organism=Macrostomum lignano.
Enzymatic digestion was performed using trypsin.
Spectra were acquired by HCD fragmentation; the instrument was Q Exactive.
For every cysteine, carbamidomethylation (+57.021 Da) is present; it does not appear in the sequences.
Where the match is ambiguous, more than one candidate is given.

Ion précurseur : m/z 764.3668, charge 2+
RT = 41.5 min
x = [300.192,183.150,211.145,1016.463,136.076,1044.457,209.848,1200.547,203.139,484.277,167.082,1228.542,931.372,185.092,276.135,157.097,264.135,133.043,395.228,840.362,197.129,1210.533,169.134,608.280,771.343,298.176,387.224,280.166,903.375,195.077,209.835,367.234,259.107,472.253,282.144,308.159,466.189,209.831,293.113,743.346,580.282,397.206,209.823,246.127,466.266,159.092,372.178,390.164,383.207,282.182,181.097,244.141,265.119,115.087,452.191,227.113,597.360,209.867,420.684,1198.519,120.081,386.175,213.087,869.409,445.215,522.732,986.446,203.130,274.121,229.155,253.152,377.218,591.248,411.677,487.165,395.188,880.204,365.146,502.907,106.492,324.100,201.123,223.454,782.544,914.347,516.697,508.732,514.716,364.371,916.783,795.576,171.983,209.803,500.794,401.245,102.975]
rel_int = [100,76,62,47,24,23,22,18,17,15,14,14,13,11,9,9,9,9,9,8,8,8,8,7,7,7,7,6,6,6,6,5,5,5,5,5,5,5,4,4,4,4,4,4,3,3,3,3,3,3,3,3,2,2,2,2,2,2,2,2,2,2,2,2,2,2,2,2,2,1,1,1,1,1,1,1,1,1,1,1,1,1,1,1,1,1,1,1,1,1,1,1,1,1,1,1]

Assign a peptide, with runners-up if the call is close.
SRGSGYYCLPSPLA (secure)

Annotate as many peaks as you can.
203.14 → y2 +LA
300.19 → y3 +P
387.22 → y4 +S
484.28 → y5 +P
597.36 → y6 +L
244.14 → b2 +SR
445.22 → b5 +GSG
608.28 → b6 +Y
771.34 → b7 +Y
386.18 → b7++
931.37 → b8 +C
466.19 → b8++
1044.46 → b9 +L
522.73 → b9++
1228.54 → b11 +PS
282.18 → y3-H2O
466.27 → y5-H2O
227.11 → b2-NH3
591.25 → b6-NH3
914.35 → b8-NH3
1210.53 → b11-H2O
580.28 → a6
743.35 → a7
903.38 → a8
1016.46 → a9
1200.55 → a11
264.14 → internal PSP-H2O
280.17 → internal LPS-H2O
282.14 → internal PSP
298.18 → internal LPS
365.15 → internal GSGY
395.23 → internal LPSP
487.17 → internal YYC
133.04 → imm(C(cam))
136.08 → imm(Y)

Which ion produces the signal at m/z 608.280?
Peak m/z 608.280 -> b6: the first 6 residues (SRGSGY), charge 1+.

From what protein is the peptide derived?
Uncharacterized protein (BOX15_Mlig034071g1, A0A267DDS7), residues 176 to 189 (not unique: other genes encoding it, 2).